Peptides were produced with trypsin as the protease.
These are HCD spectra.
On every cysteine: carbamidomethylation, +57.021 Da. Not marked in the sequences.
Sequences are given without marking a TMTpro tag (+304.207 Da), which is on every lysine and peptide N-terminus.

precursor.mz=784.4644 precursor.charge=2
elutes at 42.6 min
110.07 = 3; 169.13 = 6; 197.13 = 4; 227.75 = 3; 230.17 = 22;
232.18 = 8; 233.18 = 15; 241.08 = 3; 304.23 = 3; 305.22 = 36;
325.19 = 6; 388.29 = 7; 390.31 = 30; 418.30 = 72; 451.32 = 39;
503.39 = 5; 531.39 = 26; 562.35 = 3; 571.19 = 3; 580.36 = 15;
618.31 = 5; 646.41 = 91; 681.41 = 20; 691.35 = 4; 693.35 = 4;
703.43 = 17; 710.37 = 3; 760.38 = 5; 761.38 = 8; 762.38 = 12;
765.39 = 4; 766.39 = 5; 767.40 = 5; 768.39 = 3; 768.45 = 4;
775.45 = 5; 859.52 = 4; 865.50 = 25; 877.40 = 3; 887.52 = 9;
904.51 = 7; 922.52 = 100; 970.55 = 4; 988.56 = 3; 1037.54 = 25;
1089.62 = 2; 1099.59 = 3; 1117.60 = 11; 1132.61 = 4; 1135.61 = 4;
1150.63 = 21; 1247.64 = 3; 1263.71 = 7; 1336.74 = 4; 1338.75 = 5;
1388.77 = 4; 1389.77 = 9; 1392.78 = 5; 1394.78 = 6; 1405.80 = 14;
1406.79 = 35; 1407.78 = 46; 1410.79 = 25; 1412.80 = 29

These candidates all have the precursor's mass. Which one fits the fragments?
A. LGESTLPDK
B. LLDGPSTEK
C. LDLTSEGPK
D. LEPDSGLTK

Option B. Number of matched b and y ions: 4 for A, 15 for B, 6 for C and 4 for D.

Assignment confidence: confident, 99%
Assignments: 305.22 is tag ion, 390.31 is a1, 418.30 is b1, 451.32 is y1, 503.39 is a2, 531.39 is b2, 562.35 is y2-H2O, 580.36 is y2, 646.41 is b3, 681.41 is y3, 703.43 is b4, 768.45 is y4, 775.45 is precursor-H2O^2, 859.52 is a6, 865.50 is y5, 887.52 is b6, 904.51 is y6-H2O, 922.52 is y6, 970.55 is b7-H2O, 988.56 is b7, 1037.54 is y7, 1089.62 is a8, 1099.59 is b8-H2O, 1117.60 is b8, 1132.61 is y8-H2O, 1150.63 is y8